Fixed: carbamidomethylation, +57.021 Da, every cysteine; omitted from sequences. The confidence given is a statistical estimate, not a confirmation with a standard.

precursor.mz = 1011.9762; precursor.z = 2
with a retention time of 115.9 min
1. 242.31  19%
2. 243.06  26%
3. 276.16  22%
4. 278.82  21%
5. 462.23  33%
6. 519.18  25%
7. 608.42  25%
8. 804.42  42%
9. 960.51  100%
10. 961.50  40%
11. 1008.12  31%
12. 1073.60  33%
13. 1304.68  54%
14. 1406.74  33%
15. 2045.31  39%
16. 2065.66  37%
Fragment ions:
* 276.16 = y(2) +EK
* 462.23 = y(3) +W
* 804.42 = y(7)
* 960.51 = y(9) +GV
* 1073.60 = y(10) +L
Sequence: STENDATCALGVASALWEK, good, 90%
Matched intensity: 40% | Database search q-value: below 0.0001 | Protein: Nesprin-2 (Syne2, Q6ZWQ0)

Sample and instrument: Species sampled: Mus musculus. Sample conditions: strain: LLCsr; tumor type: lung cancer; extract: membrane-enriched fraction. The protease used was trypsin. Fragmentation by HCD; spectra measured on Q Exactive.